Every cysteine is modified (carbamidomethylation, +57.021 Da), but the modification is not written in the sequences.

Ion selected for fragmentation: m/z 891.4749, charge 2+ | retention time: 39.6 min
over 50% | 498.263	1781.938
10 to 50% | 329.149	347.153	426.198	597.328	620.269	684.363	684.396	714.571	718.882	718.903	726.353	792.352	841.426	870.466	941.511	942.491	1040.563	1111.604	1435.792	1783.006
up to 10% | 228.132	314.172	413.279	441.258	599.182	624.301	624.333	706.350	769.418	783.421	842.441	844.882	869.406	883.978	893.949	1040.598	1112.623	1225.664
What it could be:
#1 GSTTPLNAVASVSVPEPR (almost certain)
Modifications: none | Matched intensity: 43% | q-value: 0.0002 | Source protein: Ribosome-recycling factor (frr, B8GWS0) | Location: 49-66 | Organism: Caulobacter vibrioides | Precursor neutral mass: 1780.935 Da | Specificity: one end was not made by the enzyme
Ion assignments:
498.26 → y4+
597.33 → y5+ +V
684.36 → y6+ +S
783.42 → y7+ +V
870.47 → y8+ +S
941.51 → y9+ +A
1040.56 → y10+ +V
1111.60 → y11+ +A
1225.66 → y12+ +N
1435.79 → y14+ +PL
347.15 → b4+
841.43 → b9+
329.15 → b4-H2O+
426.20 → b5-H2O+
228.13 → int. LN

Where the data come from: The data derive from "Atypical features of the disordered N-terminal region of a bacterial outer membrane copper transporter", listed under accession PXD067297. Material from Caulobacter vibrioides NA1000 was analysed. Recorded for this sample: strain: NA1000; medium: PYE. Protein digestion was performed with trypsin. Instrument used: timsTOF Pro.